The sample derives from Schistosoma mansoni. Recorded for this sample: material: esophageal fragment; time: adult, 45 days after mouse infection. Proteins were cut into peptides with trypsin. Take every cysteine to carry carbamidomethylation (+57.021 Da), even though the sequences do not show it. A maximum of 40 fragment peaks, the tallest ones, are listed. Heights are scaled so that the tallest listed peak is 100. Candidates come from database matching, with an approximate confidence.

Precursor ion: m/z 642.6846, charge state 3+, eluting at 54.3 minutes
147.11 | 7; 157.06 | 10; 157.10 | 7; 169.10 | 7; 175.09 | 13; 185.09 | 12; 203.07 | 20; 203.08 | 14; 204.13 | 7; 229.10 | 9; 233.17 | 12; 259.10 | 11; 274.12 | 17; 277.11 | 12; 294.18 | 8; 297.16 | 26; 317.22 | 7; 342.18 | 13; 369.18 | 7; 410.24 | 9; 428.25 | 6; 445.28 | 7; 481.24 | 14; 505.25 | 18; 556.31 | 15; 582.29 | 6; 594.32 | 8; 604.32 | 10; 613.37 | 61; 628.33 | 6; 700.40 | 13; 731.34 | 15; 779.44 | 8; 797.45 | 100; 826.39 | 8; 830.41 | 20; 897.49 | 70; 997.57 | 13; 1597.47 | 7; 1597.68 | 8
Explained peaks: y8 797.45; y6 613.37; PAQ internal 297.16; b9 830.41; b3 274.12; b8 731.34; b2 203.08; PSPAQ internal 481.24; y7 700.40; a2 175.09; y10 997.57; PS internal 185.09; PAQI internal 410.24; PSPAQI internal 594.32; y8-H2O 779.44; GV internal 157.10; PA internal 169.10; y3 317.22; y2 204.13; y1 147.11; y4 445.28; y4-NH3 428.25
Peptide: MAALESAGVVVTPSPAQIGK
Est. probability: 99%
Chemical formula: C84H144N22O27S
Mass error: +1.4 ppm
Backbone bonds with an ion: 12 of 19
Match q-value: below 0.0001
From protein: Succinate--CoA ligase [ADP/GDP-forming] subunit alpha, mitochondrial (G4VI16)
Protein positions: 316-335
Organism: Schistosoma mansoni
Neutral mass: 1925.032 Da
Order not shown by the fragments: M1-A2, L4-G8, V11-T12, P15-A16